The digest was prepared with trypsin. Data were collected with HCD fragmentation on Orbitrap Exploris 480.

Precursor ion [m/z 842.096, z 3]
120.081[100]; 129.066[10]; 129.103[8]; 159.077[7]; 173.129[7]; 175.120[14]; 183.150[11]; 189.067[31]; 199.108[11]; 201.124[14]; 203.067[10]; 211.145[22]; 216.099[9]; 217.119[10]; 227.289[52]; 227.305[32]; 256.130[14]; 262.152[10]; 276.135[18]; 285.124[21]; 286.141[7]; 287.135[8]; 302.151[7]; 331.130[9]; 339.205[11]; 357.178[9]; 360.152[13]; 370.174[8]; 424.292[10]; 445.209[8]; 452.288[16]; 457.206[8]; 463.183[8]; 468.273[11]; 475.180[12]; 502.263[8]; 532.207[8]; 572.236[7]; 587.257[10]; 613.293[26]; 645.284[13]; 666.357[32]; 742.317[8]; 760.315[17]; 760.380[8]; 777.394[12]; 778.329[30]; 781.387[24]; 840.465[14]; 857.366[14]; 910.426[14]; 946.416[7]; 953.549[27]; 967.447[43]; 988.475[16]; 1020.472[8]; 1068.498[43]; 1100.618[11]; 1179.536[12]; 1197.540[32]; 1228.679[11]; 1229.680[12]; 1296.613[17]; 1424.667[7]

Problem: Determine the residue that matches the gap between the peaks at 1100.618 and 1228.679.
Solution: Observed 128.061, residue mass 128.059, matched to glutamine (Q).

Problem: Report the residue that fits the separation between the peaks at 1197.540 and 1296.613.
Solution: The observed gap, 99.073, agrees with the residue mass of valine (V), 99.068.

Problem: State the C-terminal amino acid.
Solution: Arginine, R.

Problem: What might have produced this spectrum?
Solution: PLIGAPFGSLFQVETGEDGSFLSR
P(correct): 0.99

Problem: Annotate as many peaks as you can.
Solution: 120.081 (immonium F) | 129.066 (internal GA) | 159.077 (internal TG) | 173.129 (internal SL-CO) | 175.120 (y1+) | 183.150 (a2+) | 201.124 (internal SL) | 211.145 (b2+) | 262.152 (y2+) | 276.135 (internal FQ) | 302.151 (internal PFG) | 339.205 (internal IGAP) | 357.178 (internal QVE) | 424.292 (a5+) | 452.288 (b5+) | 666.357 (y6+) | 781.387 (y7+) | 840.465 (b9+) | 910.426 (y8+) | 953.549 (b10+) | 967.447 (y9+) | 988.475 (y18++) | 1068.498 (y10+) | 1100.618 (b11+) | 1179.536 (y11-H2O+) | 1197.540 (y11+) | 1228.679 (b12+) | 1229.680 (b12+ iso1) | 1296.613 (y12+) | 1424.667 (y13+)

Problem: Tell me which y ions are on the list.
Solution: y1, y2, y6, y7, y8, y9, y10, y11, y12, y13 and y18.